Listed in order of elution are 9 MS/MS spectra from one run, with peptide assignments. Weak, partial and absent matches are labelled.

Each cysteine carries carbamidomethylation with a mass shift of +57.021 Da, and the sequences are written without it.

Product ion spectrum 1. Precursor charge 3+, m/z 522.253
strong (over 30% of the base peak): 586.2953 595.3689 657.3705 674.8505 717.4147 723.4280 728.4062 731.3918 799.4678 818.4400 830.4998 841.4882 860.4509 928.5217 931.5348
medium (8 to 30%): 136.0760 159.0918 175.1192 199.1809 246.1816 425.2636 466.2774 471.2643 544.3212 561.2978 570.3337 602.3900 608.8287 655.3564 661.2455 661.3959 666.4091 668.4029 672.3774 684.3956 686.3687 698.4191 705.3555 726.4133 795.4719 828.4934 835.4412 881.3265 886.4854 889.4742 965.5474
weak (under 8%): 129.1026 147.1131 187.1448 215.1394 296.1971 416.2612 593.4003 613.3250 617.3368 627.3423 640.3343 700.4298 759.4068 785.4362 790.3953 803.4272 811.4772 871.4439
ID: QEYEEYGAGILHR
Confidence in the match: 90%
Chemical formula: C69H101N19O23
Share of listed intensity explained: 13%
Bonds covered: 6 of 12
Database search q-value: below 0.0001
Protein: Actin, putative (BN1205_003160, B9PQT4)
Measured neutral mass: 1563.737 Da
What each peak is:
imm. Y	136.0760
y1	175.1192
y3	425.2636
y5	595.3689
b5-H2O	661.2455
y6	666.4091
y7	723.4280
b7-H2O	881.3265
y8	886.4854
Likely interfering peptide: LSLASVQAPR, charge 2, m/z 521.31; its peaks: y5 570.3337, y6 657.3705, y7 728.4062, y8 841.4882, y9 928.5217

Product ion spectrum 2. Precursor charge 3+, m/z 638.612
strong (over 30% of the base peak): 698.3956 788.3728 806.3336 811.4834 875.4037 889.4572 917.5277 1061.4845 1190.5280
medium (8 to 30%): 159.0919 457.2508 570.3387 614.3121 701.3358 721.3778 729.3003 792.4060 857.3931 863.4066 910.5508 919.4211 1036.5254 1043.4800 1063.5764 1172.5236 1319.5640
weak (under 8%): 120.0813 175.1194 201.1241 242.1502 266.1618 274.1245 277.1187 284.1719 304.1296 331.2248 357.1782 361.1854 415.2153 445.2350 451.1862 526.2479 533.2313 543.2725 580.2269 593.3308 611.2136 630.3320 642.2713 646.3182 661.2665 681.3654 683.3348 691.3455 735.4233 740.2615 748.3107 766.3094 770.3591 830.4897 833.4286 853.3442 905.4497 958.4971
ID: ICSSFEEWSSSAQMHK
Confidence in the match: 99%
Chemical formula: C81H120N22O28S2
Share of listed intensity explained: 44%
Bonds covered: 11 of 15
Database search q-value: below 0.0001
Protein: p97 protein (BN1205_055600, B9QIN9)
Measured neutral mass: 1912.814 Da
What each peak is:
imm. F	120.0813
imm. W	159.0919
y2-H2O	266.1618
b2	274.1245
internal-FE	277.1187
y2	284.1719
y3	415.2153
internal-SSFE	451.1862
y4-NH3	526.2479
y4	543.2725
y5	614.3121
y6-H2O	683.3348
y6	701.3358
y7-H2O	770.3591
y7	788.3728
b7	853.3442
y8-H2O	857.3931
y8	875.4037
y9-H2O	1043.4800
y9	1061.4845
y10-H2O	1172.5236
y10	1190.5280
y11	1319.5640
Likely interfering peptide: AAVFPAGTAVMSR, charge 2, m/z 639.34; its peaks: y1 175.1194, b3 242.1502, y8 792.4060, y9 889.4572, y10 1036.5254

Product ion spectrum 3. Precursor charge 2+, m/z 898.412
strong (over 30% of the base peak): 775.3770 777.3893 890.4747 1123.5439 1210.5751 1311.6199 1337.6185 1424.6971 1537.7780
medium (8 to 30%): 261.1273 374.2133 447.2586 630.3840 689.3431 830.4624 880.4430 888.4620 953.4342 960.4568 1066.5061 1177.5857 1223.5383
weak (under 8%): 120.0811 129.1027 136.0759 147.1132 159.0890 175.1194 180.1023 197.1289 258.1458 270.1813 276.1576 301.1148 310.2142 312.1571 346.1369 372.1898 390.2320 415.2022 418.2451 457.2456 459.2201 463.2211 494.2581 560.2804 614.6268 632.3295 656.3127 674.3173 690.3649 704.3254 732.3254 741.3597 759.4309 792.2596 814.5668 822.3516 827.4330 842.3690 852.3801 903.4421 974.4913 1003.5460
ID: SSGNLCDTMAEAIAVEK
Confidence in the match: 90%
Chemical formula: C72H122N20O29S2
Share of listed intensity explained: 12%
Bonds covered: 8 of 16
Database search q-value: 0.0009
Protein: Putative transmembrane protein (BN1205_045810, B9QFL1)
Measured neutral mass: 1794.809 Da
What each peak is:
y1-H2O	129.1027
y1	147.1132
y2-H2O	258.1458
y2	276.1576
b4	346.1369
b5	459.2201
y6	630.3840
y7	759.4309
y8	830.4624
y11	1177.5857
y12	1337.6185

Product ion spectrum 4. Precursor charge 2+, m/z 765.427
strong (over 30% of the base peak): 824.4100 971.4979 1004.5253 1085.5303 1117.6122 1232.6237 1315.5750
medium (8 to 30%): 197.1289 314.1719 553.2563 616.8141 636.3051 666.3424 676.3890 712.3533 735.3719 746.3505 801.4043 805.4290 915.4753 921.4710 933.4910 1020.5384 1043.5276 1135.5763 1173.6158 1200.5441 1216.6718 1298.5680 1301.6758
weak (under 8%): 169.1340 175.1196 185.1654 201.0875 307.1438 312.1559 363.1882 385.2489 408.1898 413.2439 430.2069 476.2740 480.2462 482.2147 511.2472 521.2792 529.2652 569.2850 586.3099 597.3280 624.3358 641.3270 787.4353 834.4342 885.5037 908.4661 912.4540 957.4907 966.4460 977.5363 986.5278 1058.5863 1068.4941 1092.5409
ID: AELVLAQESLLSEK
Confidence in the match: 99%
Chemical formula: C67H116N16O24
Share of listed intensity explained: 23%
Bonds covered: 9 of 13
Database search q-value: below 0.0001
Protein: Inner membrane complex protein IMC2A (BN1205_068950, B9Q8E3)
Measured neutral mass: 1528.839 Da
What each peak is:
b2	201.0875
b3	314.1719
y3	363.1882
b4	413.2439
y4	476.2740
y6	676.3890
y7	805.4290
y8-H2O	915.4753
y8	933.4910
y9	1004.5253
y10	1117.6122
y11	1216.6718
Likely interfering peptide: VPVPDVSVVDLTCK, charge 2, m/z 764.41; its peaks: b2 197.1289, y2 307.1438, y3 408.1898, y4 521.2792, y5 636.3051, y6 735.3719, y8 921.4710, y9 1020.5384, y10 1135.5763, y11 1232.6237

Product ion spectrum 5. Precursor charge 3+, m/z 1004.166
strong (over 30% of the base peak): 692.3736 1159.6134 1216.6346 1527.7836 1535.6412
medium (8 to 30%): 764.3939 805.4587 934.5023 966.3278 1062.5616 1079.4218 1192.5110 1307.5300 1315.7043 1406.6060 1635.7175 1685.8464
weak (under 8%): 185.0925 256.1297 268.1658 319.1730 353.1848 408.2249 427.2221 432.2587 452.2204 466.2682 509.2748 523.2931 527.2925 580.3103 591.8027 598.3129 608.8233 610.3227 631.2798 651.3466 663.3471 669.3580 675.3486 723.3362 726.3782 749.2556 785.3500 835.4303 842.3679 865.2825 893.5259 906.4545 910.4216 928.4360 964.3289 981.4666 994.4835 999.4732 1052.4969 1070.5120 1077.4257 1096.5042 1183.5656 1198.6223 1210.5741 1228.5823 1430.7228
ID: (+42.01)-AAAPLGSATAAGSDAAGTPDVGPGAELPYLGSR
Confidence in the match: 99%
Chemical formula: C129H204N36O47
Share of listed intensity explained: 65%
Bonds covered: 19 of 32
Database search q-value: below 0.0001
Protein: FFD and TFG box motifs protein (BN1205_016880, B9PHG6)
Measured neutral mass: 3009.476 Da
What each peak is:
b2	185.0925
b3	256.1297
internal-PLG	268.1658
y3	319.1730
b4	353.1848
y4	432.2587
b5	466.2682
b6	523.2931
y11++	580.3103
y12++	608.8233
b7	610.3227
b8-H2O	663.3471
y6-NH3	675.3486
y6	692.3736
y15++	764.3939
y7	805.4587
b10-H2O	835.4303
y8	934.5023
y10	1062.5616
y23-H2O++	1070.5120
y11	1159.6134
b14	1183.5656
y12-H2O	1198.6223
y12	1216.6346
y13	1315.7043
y14	1430.7228
y15	1527.7836
y17	1685.8464

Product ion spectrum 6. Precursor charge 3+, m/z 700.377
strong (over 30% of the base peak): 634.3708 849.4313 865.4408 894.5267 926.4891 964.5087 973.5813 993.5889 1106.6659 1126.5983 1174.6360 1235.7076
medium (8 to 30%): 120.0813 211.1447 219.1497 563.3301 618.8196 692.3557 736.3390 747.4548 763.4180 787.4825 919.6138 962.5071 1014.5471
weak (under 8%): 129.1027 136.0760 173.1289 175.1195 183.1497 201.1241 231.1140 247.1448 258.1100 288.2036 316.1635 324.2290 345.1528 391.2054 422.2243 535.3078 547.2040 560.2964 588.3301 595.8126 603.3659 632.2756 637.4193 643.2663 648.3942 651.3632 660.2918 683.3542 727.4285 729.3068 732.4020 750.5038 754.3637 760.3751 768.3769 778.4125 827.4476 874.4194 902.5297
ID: VFSLSSDQEIVFLAYRPK
Confidence in the match: 99%
Chemical formula: C98H151N23O28
Share of listed intensity explained: 42%
Bonds covered: 9 of 17
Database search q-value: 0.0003
Protein: DnaJ domain-containing protein (BN1205_044750, V4ZD10)
Measured neutral mass: 2098.109 Da
What each peak is:
imm. F	120.0813
y1-H2O	129.1027
imm. Y	136.0760
internal-SL-CO	173.1289
internal-SL	201.1241
a2	219.1497
b2	247.1448
internal-QE	258.1100
b3-H2O	316.1635
y4	563.3301
y5	634.3708
b7	736.3390
y6	747.4548
y7	894.5267
y8	993.5889
y9	1106.6659
y10	1235.7076

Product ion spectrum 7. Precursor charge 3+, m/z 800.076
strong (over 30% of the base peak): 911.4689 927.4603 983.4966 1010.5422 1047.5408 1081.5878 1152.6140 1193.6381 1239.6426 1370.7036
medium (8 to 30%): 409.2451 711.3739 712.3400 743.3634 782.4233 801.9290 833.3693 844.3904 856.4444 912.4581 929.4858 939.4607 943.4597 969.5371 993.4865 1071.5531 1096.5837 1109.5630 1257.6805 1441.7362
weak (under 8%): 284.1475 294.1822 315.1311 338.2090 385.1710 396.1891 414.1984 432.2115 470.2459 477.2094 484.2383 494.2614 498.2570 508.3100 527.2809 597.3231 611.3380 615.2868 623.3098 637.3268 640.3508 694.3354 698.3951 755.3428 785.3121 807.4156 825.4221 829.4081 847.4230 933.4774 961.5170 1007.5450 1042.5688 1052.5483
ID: STGSVLPVSEAMSAAVEAAAVASHR
Confidence in the match: 99%
Chemical formula: C100H168N30O36S
Share of listed intensity explained: 40%
Bonds covered: 13 of 24
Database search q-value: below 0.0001
Protein: Uncharacterized protein (BN1205_067730, B9Q832)
Measured neutral mass: 2397.206 Da
What each peak is:
b4-H2O	315.1311
b5-H2O	414.1984
b5	432.2115
y4	470.2459
internal-PVSEA	484.2383
b6-H2O	527.2809
y6	640.3508
y8	782.4233
y17++	829.4081
y9	911.4689
y19++	927.4603
b10-H2O	939.4607
y10	1010.5422
y11	1081.5878
y12	1152.6140
y13	1239.6426
y14	1370.7036
y15	1441.7362

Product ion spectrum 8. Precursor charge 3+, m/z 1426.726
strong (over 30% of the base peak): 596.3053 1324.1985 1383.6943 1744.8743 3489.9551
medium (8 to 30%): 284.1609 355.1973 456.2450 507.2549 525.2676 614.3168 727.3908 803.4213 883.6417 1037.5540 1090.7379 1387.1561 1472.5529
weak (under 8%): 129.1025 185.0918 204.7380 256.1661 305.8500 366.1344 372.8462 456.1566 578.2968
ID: (+42.01)-AAVATSALPEAQKQELLCTYAALILSDDKM(+15.99)DVTAENIQK
Confidence in the match: 60%
Lower-ranked matches: none of these (40%)
Measured neutral mass: 4277.156 Da
What each peak is:
y1-H2O	129.1025
b2	185.0918
a3	256.1661
b3	284.1609
b4	355.1973
b5	456.2450
b6-H2O	525.2676
b7-H2O	596.3053
b7	614.3168
b8	727.3908
y7	803.4213

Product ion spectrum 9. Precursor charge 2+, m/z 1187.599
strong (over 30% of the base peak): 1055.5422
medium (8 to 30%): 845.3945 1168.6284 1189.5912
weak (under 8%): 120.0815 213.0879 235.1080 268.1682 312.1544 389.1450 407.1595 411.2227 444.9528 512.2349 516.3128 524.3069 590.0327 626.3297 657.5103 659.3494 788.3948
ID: DFSGFEPDVVLLPLGYLDYSK
Confidence in the match: 90%
Chemical formula: C113H164N22O34
Share of listed intensity explained: 77%
Bonds covered: 6 of 20
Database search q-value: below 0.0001
Measured neutral mass: 2373.183 Da
What each peak is:
imm. F	120.0815
internal-PD	213.0879
a2	235.1080
internal-PLG	268.1682
internal-PDV	312.1544
b4-H2O	389.1450
b4	407.1595
internal-PDVV	411.2227
y4	512.2349
internal-PDVVL	524.3069
y6	788.3948
y7	845.3945
y9	1055.5422
y10	1168.6284

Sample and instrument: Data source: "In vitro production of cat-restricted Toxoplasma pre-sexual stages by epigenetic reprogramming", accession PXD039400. The study covers Homo sapiens and Toxoplasma gondii RH. The sample: strain: RH AP2XII-1 mAID / AP2XI-2 mAID; material: infected human foreskin fibroblast cells; genotype: AP2XII-1 and AP2XI-2 conditional double knockdown (auxin-inducible degron); treatment: indole-3-acetic acid (AP2 depletion); time: 48 h; medium: DMEM with 10% fetal bovine serum. Digestion was done with trypsin. The data come from Q Exactive HF.